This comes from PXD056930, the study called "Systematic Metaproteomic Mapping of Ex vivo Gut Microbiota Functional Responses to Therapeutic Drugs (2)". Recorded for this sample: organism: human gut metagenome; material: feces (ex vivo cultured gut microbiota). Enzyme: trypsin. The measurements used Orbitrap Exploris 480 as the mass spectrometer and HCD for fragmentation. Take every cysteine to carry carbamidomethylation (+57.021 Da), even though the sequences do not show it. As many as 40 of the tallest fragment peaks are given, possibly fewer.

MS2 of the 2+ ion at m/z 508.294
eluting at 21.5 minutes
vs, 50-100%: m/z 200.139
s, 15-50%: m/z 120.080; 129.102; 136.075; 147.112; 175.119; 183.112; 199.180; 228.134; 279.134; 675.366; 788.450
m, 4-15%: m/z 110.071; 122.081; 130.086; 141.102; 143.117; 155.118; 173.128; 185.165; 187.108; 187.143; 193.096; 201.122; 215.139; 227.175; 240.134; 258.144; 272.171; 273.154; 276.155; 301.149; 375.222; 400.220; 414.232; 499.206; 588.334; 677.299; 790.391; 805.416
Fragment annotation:
147.112  y1+ +K
276.155  y2+ +E
375.222  y3+ +V
588.334  y6+ +GGV
675.366  y7+ +S
788.450  y8+ +I
228.134  b2+ +NI
129.102  y1-H2O+
130.086  y1-NH3+
258.144  y2-H2O+
200.139  a2+
173.128  internal IS-CO
183.112  internal IS-H2O
199.180  internal II-CO
201.122  internal IS
227.175  internal II
301.149  internal SGGV
Proposed sequence: NIISGGVVEK
Reliability: secure
Matched intensity: 62% | Cleavages seen: 6 of 9 | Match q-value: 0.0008 | Order not shown by the fragments: N1-I2, G5-V7